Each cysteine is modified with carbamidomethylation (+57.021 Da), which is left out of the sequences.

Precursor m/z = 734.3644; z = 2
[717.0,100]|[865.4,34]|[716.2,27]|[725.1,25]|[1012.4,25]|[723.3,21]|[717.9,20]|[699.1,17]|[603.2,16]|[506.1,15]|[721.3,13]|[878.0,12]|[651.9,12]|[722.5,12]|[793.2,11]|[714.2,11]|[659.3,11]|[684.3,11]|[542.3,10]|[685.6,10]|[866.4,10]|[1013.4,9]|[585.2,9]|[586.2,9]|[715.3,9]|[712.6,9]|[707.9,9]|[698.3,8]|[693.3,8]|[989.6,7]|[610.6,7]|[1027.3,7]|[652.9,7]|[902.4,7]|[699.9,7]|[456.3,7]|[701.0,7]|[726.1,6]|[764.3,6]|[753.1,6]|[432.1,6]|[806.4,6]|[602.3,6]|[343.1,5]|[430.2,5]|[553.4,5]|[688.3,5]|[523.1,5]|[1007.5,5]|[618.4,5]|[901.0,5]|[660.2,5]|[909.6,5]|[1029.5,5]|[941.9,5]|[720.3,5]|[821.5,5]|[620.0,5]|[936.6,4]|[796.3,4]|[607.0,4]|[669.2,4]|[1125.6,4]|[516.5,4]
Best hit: DNILFGSPFQSSR, 99%
Elemental formula: C65H98N18O21
Bond coverage: 4 of 12
Neutral mass: 1466.714 Da
Order taken from the database: D1-I3, G6-S7, P8-R13
Ions assigned:
[717.0,100] [?]|[865.4,34] [y8]|[716.2,27] [?]|[725.1,25] [?]|[1012.4,25] [y9]|[723.3,21] [?]|[717.9,20] [?]|[699.1,17] [?]|[603.2,16] [b5]|[506.1,15] [?]|[721.3,13] [y6]|[878.0,12] [?]|[651.9,12] [?]|[722.5,12] [?]|[793.2,11] [?]|[714.2,11] [?]|[659.3,11] [?]|[684.3,11] [?]|[542.3,10] [?]|[685.6,10] [?]|[866.4,10] [y8 iso1]|[1013.4,9] [y9 iso1]|[585.2,9] [b5-H2O]|[586.2,9] [?]|[715.3,9] [?]|[712.6,9] [?]|[707.9,9] [?]|[698.3,8] [?]|[693.3,8] [?]|[989.6,7] [?]|[610.6,7] [?]|[1027.3,7] [?]|[652.9,7] [?]|[902.4,7] [?]|[699.9,7] [?]|[456.3,7] [b4]|[701.0,7] [?]|[726.1,6] [?]|[764.3,6] [?]|[753.1,6] [?]|[432.1,6] [?]|[806.4,6] [?]|[602.3,6] [?]|[343.1,5] [b3]|[430.2,5] [?]|[553.4,5] [?]|[688.3,5] [?]|[523.1,5] [?]|[1007.5,5] [?]|[618.4,5] [?]|[901.0,5] [?]|[660.2,5] [?]|[909.6,5] [?]|[1029.5,5] [?]|[941.9,5] [?]|[720.3,5] [?]|[821.5,5] [?]|[620.0,5] [?]|[936.6,4] [?]|[796.3,4] [?]|[607.0,4] [?]|[669.2,4] [?]|[1125.6,4] [y10]|[516.5,4] [?]

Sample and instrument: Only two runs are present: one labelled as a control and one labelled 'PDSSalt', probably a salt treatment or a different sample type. enzyme=trypsin. Fragmentation method: CID. MS2 resolution: low (0.5 m/z tolerance).